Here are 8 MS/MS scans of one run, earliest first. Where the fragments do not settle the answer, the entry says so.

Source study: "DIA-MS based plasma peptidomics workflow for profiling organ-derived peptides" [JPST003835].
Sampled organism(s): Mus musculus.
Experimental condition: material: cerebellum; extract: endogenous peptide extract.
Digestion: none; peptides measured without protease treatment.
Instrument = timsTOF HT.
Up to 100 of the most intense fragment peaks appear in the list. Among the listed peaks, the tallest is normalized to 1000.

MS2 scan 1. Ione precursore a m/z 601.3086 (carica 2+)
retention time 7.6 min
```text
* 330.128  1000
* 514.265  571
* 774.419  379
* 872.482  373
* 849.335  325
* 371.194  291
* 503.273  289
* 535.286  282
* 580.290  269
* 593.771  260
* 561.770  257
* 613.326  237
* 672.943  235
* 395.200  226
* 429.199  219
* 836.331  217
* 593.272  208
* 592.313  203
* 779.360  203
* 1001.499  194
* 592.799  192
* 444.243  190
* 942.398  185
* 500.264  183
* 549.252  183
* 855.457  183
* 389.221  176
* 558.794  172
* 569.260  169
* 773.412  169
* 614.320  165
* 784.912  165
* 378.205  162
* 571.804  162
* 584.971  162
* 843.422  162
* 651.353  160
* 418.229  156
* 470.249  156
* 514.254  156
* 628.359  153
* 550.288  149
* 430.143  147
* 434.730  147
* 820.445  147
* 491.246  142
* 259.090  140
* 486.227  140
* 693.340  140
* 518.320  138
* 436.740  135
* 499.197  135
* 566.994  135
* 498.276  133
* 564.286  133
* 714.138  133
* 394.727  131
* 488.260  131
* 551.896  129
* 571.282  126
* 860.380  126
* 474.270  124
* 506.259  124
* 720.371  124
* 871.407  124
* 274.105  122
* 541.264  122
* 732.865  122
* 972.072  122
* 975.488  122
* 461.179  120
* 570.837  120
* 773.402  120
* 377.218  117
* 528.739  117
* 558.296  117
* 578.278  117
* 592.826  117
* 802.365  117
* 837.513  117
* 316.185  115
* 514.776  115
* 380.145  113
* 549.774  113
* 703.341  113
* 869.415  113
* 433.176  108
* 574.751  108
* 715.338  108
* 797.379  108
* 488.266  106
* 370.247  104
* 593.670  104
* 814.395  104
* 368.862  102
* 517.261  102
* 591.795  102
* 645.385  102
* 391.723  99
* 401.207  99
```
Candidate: AEEVEQKQLQ
Assignment confidence: more likely than not
Next best: none in contention
Neutral mass: 1200.603 Da
Interpreted peaks: 330.128 b3, 371.194 y3-17, 378.205 y6-18^2, 429.199 b4, 436.740 y7^2, 592.799 prec-17^2, 773.412 y6, 797.379 b7-17, 814.395 b7, 855.457 y7-17, 872.482 y7

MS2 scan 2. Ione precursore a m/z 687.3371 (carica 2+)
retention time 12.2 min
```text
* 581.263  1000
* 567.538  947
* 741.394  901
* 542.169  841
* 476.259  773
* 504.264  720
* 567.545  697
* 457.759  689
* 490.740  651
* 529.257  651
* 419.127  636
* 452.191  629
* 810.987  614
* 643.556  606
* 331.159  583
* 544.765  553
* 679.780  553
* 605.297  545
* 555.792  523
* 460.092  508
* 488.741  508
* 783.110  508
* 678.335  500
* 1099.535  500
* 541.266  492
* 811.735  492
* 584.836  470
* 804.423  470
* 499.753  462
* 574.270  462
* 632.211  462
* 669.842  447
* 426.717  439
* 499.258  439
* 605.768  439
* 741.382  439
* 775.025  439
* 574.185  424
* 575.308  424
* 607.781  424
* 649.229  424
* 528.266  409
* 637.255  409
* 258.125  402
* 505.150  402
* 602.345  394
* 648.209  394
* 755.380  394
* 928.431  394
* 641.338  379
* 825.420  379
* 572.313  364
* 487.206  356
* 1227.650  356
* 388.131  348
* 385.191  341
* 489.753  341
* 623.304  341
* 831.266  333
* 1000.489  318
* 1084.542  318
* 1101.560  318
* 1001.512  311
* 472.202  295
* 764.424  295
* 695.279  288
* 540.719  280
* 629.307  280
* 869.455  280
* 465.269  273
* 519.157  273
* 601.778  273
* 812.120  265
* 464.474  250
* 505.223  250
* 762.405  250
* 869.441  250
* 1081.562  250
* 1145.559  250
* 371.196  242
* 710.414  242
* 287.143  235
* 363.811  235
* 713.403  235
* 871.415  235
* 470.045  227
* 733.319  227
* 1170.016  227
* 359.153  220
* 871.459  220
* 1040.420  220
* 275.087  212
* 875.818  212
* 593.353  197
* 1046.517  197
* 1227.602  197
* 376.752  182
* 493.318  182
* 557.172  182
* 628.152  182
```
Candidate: DLGGRELQETQQ
Assignment confidence: almost certain
Next best: none in contention
Chemical formula: C55H92N18O23
Backbone bonds with an ion: 8 of 11
Neutral mass: 1372.660 Da
Interpreted peaks: 359.153 y3-17, 371.196 b7^2, 426.717 b8-17^2, 487.206 y4-18, 490.740 b9-18^2, 499.258 b5, 499.753 b9^2, 505.223 y4, 541.266 b10-18^2, 544.765 y9^2, 605.297 b11-18^2, 678.335 prec-18^2, 741.394 b7, 869.441 b8, 1099.535 b10, 1145.559 y10, 1227.602 b11

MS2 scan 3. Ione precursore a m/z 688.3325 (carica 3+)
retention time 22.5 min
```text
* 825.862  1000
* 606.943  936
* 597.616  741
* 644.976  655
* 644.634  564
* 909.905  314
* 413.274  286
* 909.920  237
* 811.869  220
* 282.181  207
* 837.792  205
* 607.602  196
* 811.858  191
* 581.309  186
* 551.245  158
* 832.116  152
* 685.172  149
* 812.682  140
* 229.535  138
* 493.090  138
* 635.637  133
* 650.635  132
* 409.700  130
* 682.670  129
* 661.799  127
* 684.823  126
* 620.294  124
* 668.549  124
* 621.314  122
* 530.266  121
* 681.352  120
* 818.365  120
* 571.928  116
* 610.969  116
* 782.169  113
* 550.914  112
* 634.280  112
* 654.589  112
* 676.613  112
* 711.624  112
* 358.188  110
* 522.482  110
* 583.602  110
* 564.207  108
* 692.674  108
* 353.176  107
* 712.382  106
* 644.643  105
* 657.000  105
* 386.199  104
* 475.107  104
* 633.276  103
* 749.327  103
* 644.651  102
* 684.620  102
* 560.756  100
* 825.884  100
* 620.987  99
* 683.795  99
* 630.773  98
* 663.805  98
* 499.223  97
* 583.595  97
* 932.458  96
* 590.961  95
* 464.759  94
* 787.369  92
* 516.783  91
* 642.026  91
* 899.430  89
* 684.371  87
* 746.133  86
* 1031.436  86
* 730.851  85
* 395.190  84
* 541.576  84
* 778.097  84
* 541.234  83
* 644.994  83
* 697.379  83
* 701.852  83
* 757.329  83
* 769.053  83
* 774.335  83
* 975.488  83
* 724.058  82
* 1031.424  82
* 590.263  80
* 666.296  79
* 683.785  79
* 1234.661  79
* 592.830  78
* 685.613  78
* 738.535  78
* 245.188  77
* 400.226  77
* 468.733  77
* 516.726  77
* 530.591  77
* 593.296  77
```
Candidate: SDQSERAEQPHTFHPALL
Assignment confidence: highly likely
Next best: none in contention
Chemical formula: C89H135N27O30
Backbone bonds with an ion: 7 of 17
Neutral mass: 2061.976 Da
Interpreted peaks: 245.188 y2, 413.274 y4, 516.783 y9^2, 633.276 b11^2, 683.795 b12^2, 757.329 b13^2, 774.335 b7, 825.862 b14^2, 909.905 b16^2, 1031.436 b9

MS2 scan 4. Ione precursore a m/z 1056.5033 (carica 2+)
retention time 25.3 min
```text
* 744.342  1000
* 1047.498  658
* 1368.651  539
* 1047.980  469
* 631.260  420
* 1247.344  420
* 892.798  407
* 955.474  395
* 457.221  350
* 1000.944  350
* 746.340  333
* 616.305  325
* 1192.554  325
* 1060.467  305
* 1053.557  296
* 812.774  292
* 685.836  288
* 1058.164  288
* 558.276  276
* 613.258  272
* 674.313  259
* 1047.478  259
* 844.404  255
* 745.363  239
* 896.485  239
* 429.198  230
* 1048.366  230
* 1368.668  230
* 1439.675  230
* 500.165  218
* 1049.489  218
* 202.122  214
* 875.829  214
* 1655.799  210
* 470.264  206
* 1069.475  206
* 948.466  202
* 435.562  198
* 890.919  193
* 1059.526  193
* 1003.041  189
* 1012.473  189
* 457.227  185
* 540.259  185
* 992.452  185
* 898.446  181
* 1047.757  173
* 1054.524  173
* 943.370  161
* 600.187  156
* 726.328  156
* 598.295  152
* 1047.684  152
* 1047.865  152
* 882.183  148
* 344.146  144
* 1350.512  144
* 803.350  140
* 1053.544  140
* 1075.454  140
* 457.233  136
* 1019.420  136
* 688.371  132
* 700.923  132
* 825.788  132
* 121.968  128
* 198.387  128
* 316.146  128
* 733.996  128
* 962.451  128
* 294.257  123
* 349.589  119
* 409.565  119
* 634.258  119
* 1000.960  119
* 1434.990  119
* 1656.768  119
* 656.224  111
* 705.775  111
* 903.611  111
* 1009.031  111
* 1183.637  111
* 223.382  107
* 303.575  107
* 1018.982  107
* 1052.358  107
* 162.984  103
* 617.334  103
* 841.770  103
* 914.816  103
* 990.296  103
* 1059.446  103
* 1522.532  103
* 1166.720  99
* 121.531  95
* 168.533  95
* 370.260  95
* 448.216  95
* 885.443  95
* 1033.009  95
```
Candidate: IDDITGEPLVQQEDDKPEA
Assignment confidence: highly likely
Next best: none in contention
Chemical formula: C89H142N22O37
Backbone bonds with an ion: 7 of 18
Neutral mass: 2110.992 Da
Interpreted peaks: 316.146 y3, 344.146 b3, 457.227 b4, 540.259 b5-18, 558.276 b5, 726.328 b7-18, 744.342 b7, 803.350 y7, 1047.498 prec-18^2, 1047.980 prec-17^2, 1053.544 b10, 1059.446 y9, 1368.668 y12, 1655.799 y15

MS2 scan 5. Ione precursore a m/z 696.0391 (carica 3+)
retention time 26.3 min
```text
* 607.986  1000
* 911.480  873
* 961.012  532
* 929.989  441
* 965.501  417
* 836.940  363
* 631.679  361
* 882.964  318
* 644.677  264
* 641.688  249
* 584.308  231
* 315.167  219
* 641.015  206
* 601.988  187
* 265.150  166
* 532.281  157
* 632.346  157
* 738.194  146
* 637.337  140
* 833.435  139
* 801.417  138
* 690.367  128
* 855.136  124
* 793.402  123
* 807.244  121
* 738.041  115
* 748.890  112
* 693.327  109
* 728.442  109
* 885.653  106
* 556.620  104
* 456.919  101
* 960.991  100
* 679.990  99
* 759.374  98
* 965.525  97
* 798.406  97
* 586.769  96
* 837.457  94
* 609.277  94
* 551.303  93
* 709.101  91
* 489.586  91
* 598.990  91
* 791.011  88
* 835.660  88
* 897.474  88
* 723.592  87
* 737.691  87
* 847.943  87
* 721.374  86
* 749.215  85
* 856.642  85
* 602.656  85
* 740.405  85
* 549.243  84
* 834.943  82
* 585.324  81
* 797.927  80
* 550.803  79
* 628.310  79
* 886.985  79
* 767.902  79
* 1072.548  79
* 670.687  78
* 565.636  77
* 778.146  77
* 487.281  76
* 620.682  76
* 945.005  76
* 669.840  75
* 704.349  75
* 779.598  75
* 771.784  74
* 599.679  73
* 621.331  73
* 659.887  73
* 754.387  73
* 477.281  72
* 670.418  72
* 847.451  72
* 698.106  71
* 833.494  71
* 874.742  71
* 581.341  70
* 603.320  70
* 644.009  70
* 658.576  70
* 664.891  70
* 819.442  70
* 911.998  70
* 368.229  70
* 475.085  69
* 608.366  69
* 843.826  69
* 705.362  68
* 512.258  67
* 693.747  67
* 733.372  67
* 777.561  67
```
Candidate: GVASVAEKTKEQASHLGGAVF
Assignment confidence: highly likely
Next best: none in contention
Chemical formula: C91H148N26O30
Backbone bonds with an ion: 9 of 20
Neutral mass: 2085.095 Da
Interpreted peaks: 265.150 y2, 315.167 b4, 477.281 b10-18^2, 550.803 b11^2, 551.303 b11^2 iso1, 644.009 y19^3, 690.367 prec-17^3, 801.417 y15^2, 836.940 y16^2, 847.451 b17^2, 911.480 b19^2, 929.989 y18^2, 961.012 b20^2, 965.501 y19^2

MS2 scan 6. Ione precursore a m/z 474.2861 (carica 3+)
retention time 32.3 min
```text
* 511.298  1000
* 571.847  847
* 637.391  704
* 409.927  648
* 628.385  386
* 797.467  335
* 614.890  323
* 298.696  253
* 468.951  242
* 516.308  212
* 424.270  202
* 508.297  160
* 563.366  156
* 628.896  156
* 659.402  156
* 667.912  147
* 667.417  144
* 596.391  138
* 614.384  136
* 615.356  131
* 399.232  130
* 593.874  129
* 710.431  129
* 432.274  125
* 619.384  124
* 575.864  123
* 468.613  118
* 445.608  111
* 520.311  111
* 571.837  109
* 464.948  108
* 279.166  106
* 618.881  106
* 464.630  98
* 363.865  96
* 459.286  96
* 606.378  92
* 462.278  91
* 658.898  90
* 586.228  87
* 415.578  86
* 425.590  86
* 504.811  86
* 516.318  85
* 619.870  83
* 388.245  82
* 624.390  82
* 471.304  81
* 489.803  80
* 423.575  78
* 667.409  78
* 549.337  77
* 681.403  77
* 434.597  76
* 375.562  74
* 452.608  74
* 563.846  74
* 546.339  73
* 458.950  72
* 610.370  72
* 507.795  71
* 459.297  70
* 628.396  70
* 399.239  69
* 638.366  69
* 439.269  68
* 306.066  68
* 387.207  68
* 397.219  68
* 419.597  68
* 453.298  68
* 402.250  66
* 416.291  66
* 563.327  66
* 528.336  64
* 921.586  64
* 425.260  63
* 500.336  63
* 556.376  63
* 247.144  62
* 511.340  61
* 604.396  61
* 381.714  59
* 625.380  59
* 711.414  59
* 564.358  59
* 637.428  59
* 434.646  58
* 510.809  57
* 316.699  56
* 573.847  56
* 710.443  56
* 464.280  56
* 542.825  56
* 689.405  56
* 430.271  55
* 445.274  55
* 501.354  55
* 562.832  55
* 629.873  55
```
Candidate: SPRLGLSFRKLF
Assignment confidence: almost certain
Next best: none in contention
Chemical formula: C67H109N19O15
Backbone bonds with an ion: 9 of 11
Neutral mass: 1419.836 Da
Interpreted peaks: 399.239 y6^2, 432.274 internal FRK, 445.274 y11^3, 468.613 prec-17^3, 507.795 b9^2, 511.298 b5, 546.339 y4-17, 562.832 b10-18^2, 563.327 b10-17^2, 563.366 y4, 571.847 b10^2, 606.378 b6-18, 610.370 y10-17^2, 618.881 y10^2, 619.384 b11-18^2, 619.870 b11-17^2, 628.385 b11^2, 658.898 y11-17^2, 667.409 y11^2, 710.431 y5, 711.414 b7, 797.467 y6

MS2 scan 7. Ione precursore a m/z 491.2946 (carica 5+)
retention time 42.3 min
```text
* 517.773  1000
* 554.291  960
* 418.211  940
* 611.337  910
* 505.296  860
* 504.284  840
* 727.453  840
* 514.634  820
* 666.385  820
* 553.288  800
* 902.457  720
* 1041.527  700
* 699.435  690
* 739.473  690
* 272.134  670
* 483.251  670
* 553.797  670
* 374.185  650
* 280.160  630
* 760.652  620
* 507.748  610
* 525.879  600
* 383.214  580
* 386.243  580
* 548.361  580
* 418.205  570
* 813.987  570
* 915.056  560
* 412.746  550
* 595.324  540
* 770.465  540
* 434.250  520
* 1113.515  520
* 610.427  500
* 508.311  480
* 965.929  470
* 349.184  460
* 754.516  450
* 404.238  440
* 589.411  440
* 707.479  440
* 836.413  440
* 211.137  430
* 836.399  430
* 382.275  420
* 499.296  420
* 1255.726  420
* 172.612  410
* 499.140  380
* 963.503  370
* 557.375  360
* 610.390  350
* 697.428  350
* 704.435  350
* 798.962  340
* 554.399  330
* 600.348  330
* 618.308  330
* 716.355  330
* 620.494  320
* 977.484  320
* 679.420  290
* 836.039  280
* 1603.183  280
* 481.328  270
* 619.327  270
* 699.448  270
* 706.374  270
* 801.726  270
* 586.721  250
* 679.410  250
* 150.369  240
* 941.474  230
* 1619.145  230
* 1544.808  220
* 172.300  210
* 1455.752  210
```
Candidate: LAKPLSSLTPLILAAKEAMKSNR
Assignment confidence: highly likely
Next best: none in contention
Chemical formula: C109H194N30O31S
Backbone bonds with an ion: 10 of 22
Neutral mass: 2451.437 Da
Interpreted peaks: 272.134 y2-17, 418.211 y7^2, 504.284 y4, 514.634 y14^3, 517.773 y9^2, 553.288 y10^2, 610.390 b6, 618.308 y5-17, 666.385 y12^2, 679.410 b7-18, 697.428 b7, 706.374 y6, 963.503 y8

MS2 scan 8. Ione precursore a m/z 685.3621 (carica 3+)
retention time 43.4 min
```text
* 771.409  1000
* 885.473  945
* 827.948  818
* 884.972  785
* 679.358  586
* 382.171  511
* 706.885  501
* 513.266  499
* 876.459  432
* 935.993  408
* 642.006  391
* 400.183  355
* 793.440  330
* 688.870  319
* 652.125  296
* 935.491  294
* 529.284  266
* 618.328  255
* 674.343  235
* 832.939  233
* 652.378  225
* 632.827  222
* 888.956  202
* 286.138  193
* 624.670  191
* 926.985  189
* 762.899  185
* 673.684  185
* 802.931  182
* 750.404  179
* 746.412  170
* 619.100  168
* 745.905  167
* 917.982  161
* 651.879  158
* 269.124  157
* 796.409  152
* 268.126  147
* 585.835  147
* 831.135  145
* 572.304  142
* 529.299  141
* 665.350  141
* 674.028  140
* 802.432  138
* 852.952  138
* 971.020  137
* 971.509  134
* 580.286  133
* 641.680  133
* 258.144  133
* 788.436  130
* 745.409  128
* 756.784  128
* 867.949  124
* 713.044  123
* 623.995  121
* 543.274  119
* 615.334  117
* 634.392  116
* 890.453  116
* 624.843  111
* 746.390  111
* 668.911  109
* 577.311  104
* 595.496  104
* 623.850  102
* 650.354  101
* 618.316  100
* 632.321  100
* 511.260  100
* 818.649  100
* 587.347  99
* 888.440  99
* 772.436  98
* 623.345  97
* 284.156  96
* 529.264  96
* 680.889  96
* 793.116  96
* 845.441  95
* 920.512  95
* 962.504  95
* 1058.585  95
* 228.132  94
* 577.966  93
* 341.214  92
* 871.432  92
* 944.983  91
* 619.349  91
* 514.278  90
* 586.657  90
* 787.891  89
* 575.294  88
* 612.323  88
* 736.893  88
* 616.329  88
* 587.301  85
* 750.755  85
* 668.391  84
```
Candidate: (+42.01)-AATNLENQLHSAQKNLLF
Assignment confidence: almost certain
Next best: none in contention
Chemical formula: C90H144N26O29
Backbone bonds with an ion: 12 of 17
Neutral mass: 2053.064 Da
Interpreted peaks: 228.132 internal NL, 258.144 a3, 268.126 b3-18, 286.138 b3, 382.171 b4-18, 400.183 b4, 513.266 b5, 529.299 y9^2, 577.311 y10-17^2, 585.835 y10^2, 623.995 y16^3, 634.392 y5, 679.358 prec-18^3, 706.885 y12^2, 762.899 y13-17^2, 771.409 y13^2, 827.948 y14^2, 876.459 y15-17^2, 884.972 y15^2, 885.473 y15^2 iso1, 888.440 b16^2, 920.512 y8, 926.985 y16-17^2, 935.491 y16^2, 935.993 b17-18^2, 944.983 b17^2, 962.504 y17-17^2, 971.020 y17^2